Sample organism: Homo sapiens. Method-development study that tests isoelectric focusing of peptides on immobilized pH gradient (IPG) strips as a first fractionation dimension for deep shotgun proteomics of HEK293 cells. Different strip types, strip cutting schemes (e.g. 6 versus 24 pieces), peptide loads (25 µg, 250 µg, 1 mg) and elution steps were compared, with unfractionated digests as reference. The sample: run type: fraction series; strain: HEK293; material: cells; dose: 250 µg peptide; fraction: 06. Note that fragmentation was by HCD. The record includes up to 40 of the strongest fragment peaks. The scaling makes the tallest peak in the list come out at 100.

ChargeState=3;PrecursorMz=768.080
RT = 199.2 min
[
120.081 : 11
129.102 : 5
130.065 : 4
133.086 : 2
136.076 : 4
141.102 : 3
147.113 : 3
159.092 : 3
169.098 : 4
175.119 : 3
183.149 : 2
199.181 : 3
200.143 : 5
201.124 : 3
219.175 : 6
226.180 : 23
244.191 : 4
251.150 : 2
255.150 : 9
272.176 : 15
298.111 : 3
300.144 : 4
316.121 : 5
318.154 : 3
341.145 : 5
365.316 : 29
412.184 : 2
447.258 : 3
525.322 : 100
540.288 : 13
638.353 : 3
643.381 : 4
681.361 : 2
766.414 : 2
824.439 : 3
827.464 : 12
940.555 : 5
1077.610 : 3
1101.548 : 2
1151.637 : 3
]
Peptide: PAGDALLQMITIHLPSPVTAQK via the M+1 peak
Reliability: 0.85
Modifications: none | Cleavages seen: 11 of 21 | Protein match: Elongation factor 2 (EEF2, P13639) | Protein's organism: Homo sapiens
Peak labels: {"827.464": "y8", "129.102": "y1-H2O", "940.555": "y9", "341.145": "b4", "643.381": "y6", "169.098": "b2", "1077.610": "y10", "147.113": "y1", "447.258": "y4", "638.353": "b7", "141.102": "a2", "412.184": "b5", "766.414": "b8"}